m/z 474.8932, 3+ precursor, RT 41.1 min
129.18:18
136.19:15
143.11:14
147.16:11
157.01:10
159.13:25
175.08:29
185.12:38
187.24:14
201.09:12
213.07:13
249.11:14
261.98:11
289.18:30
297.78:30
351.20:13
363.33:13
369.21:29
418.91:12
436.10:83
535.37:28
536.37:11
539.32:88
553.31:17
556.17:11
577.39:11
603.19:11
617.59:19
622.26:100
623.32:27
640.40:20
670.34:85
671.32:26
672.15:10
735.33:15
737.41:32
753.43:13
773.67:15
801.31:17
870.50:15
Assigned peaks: [(175.08, "y1 +R"), (436.10, "y3 +TC[Carbamidomethyl]"), (535.37, "y4 +V"), (622.26, "y5 +S"), (753.43, "y6 +M"), (213.07, "b4^2+"), (539.32, "b5 +D"), (670.34, "b6 +M"), (801.31, "b7 +M"), (735.33, "y6-18"), (143.11, "a2"), (536.37, "y4 iso1"), (623.32, "y5 iso1"), (671.32, "b6 iso1")]
Top hit: GLRPDMMSVTC[Carbamidomethyl]R 0.99
Modified residues: carbamidomethylation on C11
Precursor mass error: +0.0 ppm
Cleavages seen: 7 of 11
Order not fixed by the main ion series: G1-P4, T10-C11

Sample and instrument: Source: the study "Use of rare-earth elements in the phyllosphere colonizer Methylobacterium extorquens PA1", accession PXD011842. Taxon: Methylorubrum extorquens PA1. Conditions of this sample: strain: PA1; material: bacterial cells. Protease for the digest: trypsin. The instrument was Orbitrap Fusion, and the fragmentation method was HCD. Fragment tolerance: 0.5 m/z.